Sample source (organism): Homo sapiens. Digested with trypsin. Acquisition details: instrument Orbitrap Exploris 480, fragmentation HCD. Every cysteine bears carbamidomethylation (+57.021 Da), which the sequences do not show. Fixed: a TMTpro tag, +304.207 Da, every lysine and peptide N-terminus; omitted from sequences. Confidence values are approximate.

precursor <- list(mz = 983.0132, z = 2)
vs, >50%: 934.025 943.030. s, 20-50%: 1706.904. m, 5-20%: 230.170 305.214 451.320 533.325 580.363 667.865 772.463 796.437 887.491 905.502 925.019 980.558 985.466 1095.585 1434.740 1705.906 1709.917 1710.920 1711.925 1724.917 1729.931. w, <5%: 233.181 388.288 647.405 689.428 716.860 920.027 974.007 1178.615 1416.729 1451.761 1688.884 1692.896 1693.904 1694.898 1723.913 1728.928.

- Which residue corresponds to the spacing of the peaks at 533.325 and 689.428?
  The distance between the peaks is 156.103, which fits the residue mass of arginine (R), 156.101.

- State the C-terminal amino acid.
  Lysine (K).

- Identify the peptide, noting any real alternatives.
  IDRT(+79.97)DAISEEK
Match confidence: very high, 99%
Other possibilities: none in contention

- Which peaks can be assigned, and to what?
  305.214 = intact tag, 451.320 = y1, 533.325 = b2, 580.363 = y2, 667.865 = y9-H3PO4++, 689.428 = b3, 716.860 = y9++, 772.463 = b4-H3PO4, 796.437 = y4, 887.491 = b5-H3PO4, 934.025 = p-H3PO4++, 974.007 = p-H2O++, 980.558 = y6, 985.466 = b5, 1095.585 = y7, 1178.615 = y8-H3PO4, 1416.729 = b10-H3PO4

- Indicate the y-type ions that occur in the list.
  y1, y2, y4, y6, y7 and y9.

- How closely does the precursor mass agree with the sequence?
  Error in ppm: +0.3 (calculated m/z 983.0129).